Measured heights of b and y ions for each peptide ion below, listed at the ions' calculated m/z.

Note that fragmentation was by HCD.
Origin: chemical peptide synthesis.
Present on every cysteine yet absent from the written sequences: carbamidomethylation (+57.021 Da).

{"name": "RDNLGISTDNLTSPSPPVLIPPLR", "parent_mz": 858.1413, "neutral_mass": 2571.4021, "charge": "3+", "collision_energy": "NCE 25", "peaks": {"175.119": [26, "y1"], "241.658": [13, "y4 2+"], "385.256": [27, "y3"], "386.178": [11, "b3"], "452.803": [17, "y8 2+"], "482.309": [1000, "y4"], "499.262": [39, "b4"], "501.329": [954, "y9 2+"], "543.762": [60, "b10 2+"], "544.845": [24, "y10 2+"], "556.284": [19, "b5"], "593.371": [239, "y11 2+"], "595.393": [62, "y5"], "600.304": [191, "b11 2+"], "636.887": [126, "y12 2+"], "650.828": [86, "b12 2+"], "669.368": [198, "b6"], "694.344": [24, "b13 2+"], "708.477": [37, "y6"], "742.871": [12, "b14 2+"], "756.400": [43, "b7"], "786.387": [23, "b15 2+"], "807.545": [11, "y7"], "834.913": [17, "b16 2+"], "857.448": [28, "b8"], "883.439": [13, "b17 2+"], "904.598": [83, "y8"], "932.974": [47, "b18 2+"], "972.474": [52, "b9"], "989.516": [93, "b19 2+"], "1001.651": [180, "y9"], "1046.058": [77, "b20 2+"], "1086.517": [88, "b10"], "1088.683": [57, "y10"], "1185.735": [336, "y11"], "1199.601": [86, "b11"], "1272.767": [108, "y12"], "1300.649": [94, "b12"], "1373.815": [62, "y13"], "1387.681": [177, "b13"], "1571.766": [98, "b15"]}}

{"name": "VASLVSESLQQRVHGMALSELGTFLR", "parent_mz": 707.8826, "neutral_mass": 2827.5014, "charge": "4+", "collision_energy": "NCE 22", "peaks": {"171.113": [448, "b2"], "175.119": [31, "y1"], "218.139": [6, "y3 2+"], "258.145": [113, "b3"], "268.663": [38, "y4 2+"], "288.203": [48, "y2"], "297.174": [28, "y5 2+"], "353.716": [117, "y6 2+"], "371.229": [111, "b4"], "418.237": [24, "y7 2+"], "435.271": [122, "y3"], "461.753": [39, "y8 2+"], "470.297": [94, "b5"], "518.295": [11, "y9 2+"], "536.319": [185, "y4"], "557.329": [8, "b6"], "574.970": [3, "b16 3+"], "593.341": [1000, "y5"], "598.649": [19, "b17 3+"], "636.344": [41, "b18 3+"], "647.845": [4, "y12 2+"], "648.348": [5, "y17 3+"], "649.857": [7, "b12 2+"], "665.354": [48, "b19 3+"], "686.042": [4, "y18 3+"], "686.372": [17, "b7"], "699.391": [208, "b13 2+"], "706.425": [192, "y6"], "708.369": [840, "b20 3+"], "715.053": [16, "y19 3+"], "716.374": [5, "y13 2+"], "746.063": [61, "b21 3+"], "758.067": [28, "y20 3+"], "765.070": [53, "b22 3+"], "767.920": [6, "b14 2+"], "773.404": [4, "b8"], "787.078": [223, "y21 3+"], "798.753": [19, "b23 3+"], "820.101": [205, "y22 3+"], "835.467": [39, "y7"], "857.795": [83, "y23 3+"], "861.951": [9, "b16 2+"], "886.806": [582, "y24 3+"], "897.470": [43, "b17 2+"], "910.485": [135, "y25 3+"], "922.499": [45, "y8"], "954.012": [79, "b18 2+"], "997.528": [53, "b19 2+"], "1035.583": [11, "y9"], "1062.049": [484, "b20 2+"], "1106.620": [6, "y10"], "1118.591": [23, "b21 2+"], "1147.102": [17, "b22 2+"]}}

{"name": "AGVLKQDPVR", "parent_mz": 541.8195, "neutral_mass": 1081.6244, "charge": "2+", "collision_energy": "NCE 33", "peaks": {"129.066": [14, "b2"], "175.119": [186, "y1"], "228.134": [450, "b3"], "274.187": [6, "y2"], "307.666": [2, "y5 2+"], "341.218": [96, "b4"], "356.703": [3, "b7 2+"], "371.240": [1000, "y3"], "371.714": [139, "y6 2+"], "405.229": [7, "b8 2+"], "428.256": [219, "y7 2+"], "469.313": [21, "b5"], "477.790": [61, "y8 2+"], "486.267": [126, "y4"], "506.301": [122, "y9 2+"], "614.326": [483, "y5"], "712.399": [279, "b7"], "742.421": [443, "y6"], "809.452": [6, "b8"], "855.505": [218, "y7"], "908.520": [21, "b9"], "954.573": [11, "y8"], "1011.595": [9, "y9"]}}

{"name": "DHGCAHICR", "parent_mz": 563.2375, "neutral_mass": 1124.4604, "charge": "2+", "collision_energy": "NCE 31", "peaks": {"175.119": [134, "y1"], "253.093": [673, "b2"], "335.150": [89, "y2"], "437.195": [106, "y7 2+"], "505.724": [426, "y8 2+"], "816.360": [135, "y6"], "873.382": [1000, "y7"]}}

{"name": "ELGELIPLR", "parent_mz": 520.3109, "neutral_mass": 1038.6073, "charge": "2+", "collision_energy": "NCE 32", "peaks": {"175.119": [106, "y1"], "243.134": [120, "b2"], "249.674": [5, "y4 2+"], "288.203": [17, "y2"], "300.155": [205, "b3"], "306.216": [2, "y5 2+"], "370.737": [2, "y6 2+"], "385.256": [1000, "y3"], "399.248": [2, "y7 2+"], "429.198": [37, "b4"], "455.790": [2, "y8 2+"], "498.340": [394, "y4"], "542.282": [24, "b5"], "611.424": [491, "y5"], "655.366": [2, "b6"], "740.466": [76, "y6"], "797.488": [728, "y7"], "910.572": [13, "y8"]}}

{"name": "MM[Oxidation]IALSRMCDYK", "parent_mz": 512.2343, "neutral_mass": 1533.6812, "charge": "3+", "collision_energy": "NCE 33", "peaks": {"147.113": [349, "y1"], "279.083": [368, "b2"], "310.176": [1000, "y2"], "392.167": [73, "b3"], "410.214": [11, "b7 2+"], "425.203": [26, "y3"], "463.204": [29, "b4"], "480.207": [43, "y7 2+"], "536.749": [123, "y8 2+"], "572.268": [403, "y9 2+"], "585.234": [24, "y4"], "628.810": [676, "y10 2+"], "702.328": [200, "y11 2+"], "716.274": [10, "y5"], "872.375": [13, "y6"], "959.407": [88, "y7"], "1072.491": [78, "y8"], "1143.529": [97, "y9"]}}

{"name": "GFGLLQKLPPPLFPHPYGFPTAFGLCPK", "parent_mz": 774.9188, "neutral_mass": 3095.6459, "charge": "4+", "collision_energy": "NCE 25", "peaks": {"147.113": [21, "y1"], "205.097": [129, "b2"], "244.166": [192, "y2"], "262.119": [181, "b3"], "361.189": [179, "y6 2+"], "372.724": [34, "b7 2+"], "375.203": [112, "b4"], "396.707": [20, "y7 2+"], "404.196": [122, "y3"], "429.266": [68, "b8 2+"], "477.792": [293, "b9 2+"], "488.287": [80, "b5"], "495.758": [320, "y9 2+"], "526.319": [168, "b10 2+"], "574.302": [533, "y5"], "574.845": [52, "b11 2+"], "616.345": [72, "b6"], "631.387": [21, "b12 2+"], "682.682": [20, "y18 3+"], "704.921": [35, "b13 2+"], "715.033": [151, "y19 3+"], "721.370": [515, "y6"], "727.860": [111, "y13 2+"], "744.440": [205, "b7"], "747.384": [625, "y20 3+"], "769.089": [32, "b21 3+"], "792.407": [309, "y7"], "796.390": [26, "y14 2+"], "821.977": [22, "b15 2+"], "844.916": [96, "y15 2+"], "857.524": [1000, "b8"], "870.463": [20, "y23 3+"], "893.455": [160, "y8"], "908.157": [30, "y24 3+"], "918.451": [64, "y16 2+"], "952.035": [23, "b17 2+"], "954.577": [71, "b9"], "964.859": [79, "y26 3+"], "974.993": [42, "y17 2+"], "980.546": [46, "b18 2+"], "990.508": [177, "y9"], "1023.519": [443, "y18 2+"], "1054.080": [446, "b19 2+"], "1072.045": [667, "y19 2+"], "1120.572": [624, "y20 2+"], "1153.130": [69, "b21 2+"], "1177.114": [23, "y21 2+"], "1188.649": [144, "b22 2+"], "1194.598": [34, "y11"], "1408.835": [35, "b13"], "1454.714": [55, "y13"], "1688.825": [41, "y15"]}}

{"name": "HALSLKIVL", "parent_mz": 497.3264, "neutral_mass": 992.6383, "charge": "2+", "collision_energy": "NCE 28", "peaks": {"132.102": [51, "y1"], "209.103": [554, "b2"], "231.170": [503, "y2"], "322.187": [113, "b3"], "325.703": [133, "b6 2+"], "344.254": [32, "y3"], "382.245": [769, "b7 2+"], "409.219": [77, "b4"], "431.779": [1000, "b8 2+"], "472.349": [48, "y4"], "522.303": [343, "b5"], "585.433": [22, "y5"], "650.398": [537, "b6"], "672.465": [72, "y6"], "763.482": [303, "b7"], "785.549": [181, "y7"], "856.587": [114, "y8"], "862.551": [33, "b8"]}}

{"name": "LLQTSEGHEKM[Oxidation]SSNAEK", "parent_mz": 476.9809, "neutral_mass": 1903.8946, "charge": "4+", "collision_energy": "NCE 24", "peaks": {"147.113": [19, "y1"], "227.175": [344, "b2"], "355.234": [65, "b3"], "392.849": [29, "y10 3+"], "411.856": [43, "y11 3+"], "455.719": [34, "y8 2+"], "461.235": [76, "y4"], "483.881": [68, "y13 3+"], "517.563": [311, "y14 3+"], "520.240": [154, "y9 2+"], "520.244": [154, "b14 3+"], "560.249": [1000, "y15 3+"], "597.944": [418, "y16 3+"], "617.280": [53, "y11 2+"], "725.317": [74, "y13 2+"], "775.841": [193, "y14 2+"]}}

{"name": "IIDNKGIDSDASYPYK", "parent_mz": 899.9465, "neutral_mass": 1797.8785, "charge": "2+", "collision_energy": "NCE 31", "peaks": {"147.113": [145, "y1"], "227.175": [155, "b2"], "310.176": [137, "y2"], "342.202": [95, "b3"], "407.229": [1000, "y3"], "456.245": [53, "b4"], "570.292": [165, "y4"], "584.340": [59, "b5"], "641.362": [93, "b6"], "657.324": [87, "y5"], "672.328": [85, "y12 2+"], "728.361": [145, "y6"], "729.349": [188, "y13 2+"], "754.446": [78, "b7"], "786.862": [138, "y14 2+"], "843.388": [114, "y7"], "843.404": [114, "y15 2+"], "869.473": [90, "b8"], "930.420": [139, "y8"], "1045.447": [230, "y9"], "1071.532": [27, "b10"], "1158.531": [81, "y10"], "1215.553": [544, "y11"], "1229.601": [51, "b12"], "1343.648": [52, "y12"], "1392.664": [63, "b13"], "1572.718": [47, "y14"]}}

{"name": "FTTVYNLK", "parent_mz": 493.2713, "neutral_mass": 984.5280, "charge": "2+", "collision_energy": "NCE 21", "peaks": {"147.113": [18, "y1"], "249.123": [527, "b2"], "260.197": [13, "y2"], "318.689": [7, "y5 2+"], "350.171": [20, "b3"], "369.213": [55, "y6 2+"], "374.240": [30, "y3"], "419.737": [33, "y7 2+"], "449.239": [19, "b4"], "537.303": [229, "y4"], "612.303": [2, "b5"], "636.372": [161, "y5"], "726.346": [2, "b6"], "737.419": [1000, "y6"], "838.467": [180, "y7"]}}

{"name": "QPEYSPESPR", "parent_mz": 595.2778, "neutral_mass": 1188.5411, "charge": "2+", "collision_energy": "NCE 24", "peaks": {"175.119": [7, "y1"], "226.119": [5, "b2"], "272.172": [100, "y2"], "293.153": [65, "y5 2+"], "336.669": [33, "y6 2+"], "355.161": [14, "b3"], "359.204": [131, "y3"], "418.201": [21, "y7 2+"], "482.722": [15, "y8 2+"], "488.246": [28, "y4"], "531.249": [46, "y9 2+"], "585.299": [1000, "y5"], "672.331": [505, "y6"], "835.394": [117, "y7"], "964.437": [118, "y8"], "1061.490": [6, "y9"]}}

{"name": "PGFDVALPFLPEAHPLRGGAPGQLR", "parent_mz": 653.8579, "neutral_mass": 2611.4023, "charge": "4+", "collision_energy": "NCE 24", "peaks": {"155.081": [28, "b2"], "285.672": [4, "y5 2+"], "288.203": [4, "y2"], "302.150": [33, "b3"], "417.177": [93, "b4"], "420.242": [9, "y12 3+"], "443.921": [25, "y13 3+"], "516.245": [80, "b5"], "519.287": [577, "y15 3+"], "556.981": [90, "y16 3+"], "561.331": [79, "y11 2+"], "570.336": [8, "y5"], "587.282": [108, "b6"], "606.004": [5, "y17 3+"], "629.860": [71, "y12 2+"], "638.355": [610, "y18 3+"], "639.012": [277, "b18 3+"], "665.379": [57, "y13 2+"], "676.050": [93, "y19 3+"], "681.699": [4, "b20 3+"], "699.729": [92, "y20 3+"], "700.366": [267, "b7"], "729.900": [38, "y14 2+"], "732.752": [32, "y21 3+"], "746.385": [16, "b14 2+"], "771.094": [14, "y22 3+"], "778.426": [1000, "y15 2+"], "797.419": [11, "b8"], "813.438": [6, "b24 3+"], "820.117": [10, "y23 3+"], "834.968": [48, "y16 2+"], "839.124": [15, "y24 3+"], "908.502": [38, "y17 2+"], "944.488": [195, "b9"], "957.029": [131, "y18 2+"], "958.015": [55, "b18 2+"], "1013.571": [5, "y19 2+"], "1049.089": [5, "y20 2+"], "1057.572": [75, "b10"]}}